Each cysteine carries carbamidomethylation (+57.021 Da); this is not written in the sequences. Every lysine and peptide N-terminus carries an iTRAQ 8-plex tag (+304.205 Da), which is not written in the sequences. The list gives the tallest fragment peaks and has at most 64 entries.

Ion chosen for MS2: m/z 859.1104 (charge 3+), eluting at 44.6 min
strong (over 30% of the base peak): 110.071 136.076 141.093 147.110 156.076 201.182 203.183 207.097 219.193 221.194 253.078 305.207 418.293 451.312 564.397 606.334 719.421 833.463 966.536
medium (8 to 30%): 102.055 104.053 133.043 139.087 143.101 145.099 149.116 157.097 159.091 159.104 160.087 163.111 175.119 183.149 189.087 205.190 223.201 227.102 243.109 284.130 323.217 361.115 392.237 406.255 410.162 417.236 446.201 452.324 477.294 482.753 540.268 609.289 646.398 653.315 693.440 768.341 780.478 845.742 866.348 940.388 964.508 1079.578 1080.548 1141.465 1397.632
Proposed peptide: TAEINMDCSAVLGESELK
Match probability: 0.99
PTMs: only the fixed ones
Monoisotopic mass: 2574.3131 Da
Mass error: -1.4 ppm
Explained intensity: 27%
Bonds covered: 12 of 17
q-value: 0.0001
Protein: Oplophorus-luciferin 2-monooxygenase non-catalytic subunit (C7M84_006062, A0A423TG08)
Residues: 55-72
Taxon: Penaeus vannamei
Peak labels: 451.312 y1; 564.397 y2; 693.440 y3; 780.478 y4; 966.536 y6; 406.255 b1; 477.294 b2; 606.334 b3; 719.421 b4; 833.463 b5; 964.508 b6; 1397.632 b10; 361.115 internal NMD; 102.055 immonium E; 104.053 immonium M; 133.043 immonium C(cam)

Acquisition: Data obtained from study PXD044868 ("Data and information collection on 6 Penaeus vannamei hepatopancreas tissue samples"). organism=Penaeus vannamei. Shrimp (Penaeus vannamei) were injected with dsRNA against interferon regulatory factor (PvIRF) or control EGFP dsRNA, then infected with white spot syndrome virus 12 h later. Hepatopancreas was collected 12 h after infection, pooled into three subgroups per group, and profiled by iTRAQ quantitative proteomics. Sample conditions: material: hepatopancreas; treatment: white spot syndrome virus infection; time: 12 h post infection. Digestion was done with trypsin. Source instrument: Q Exactive HF.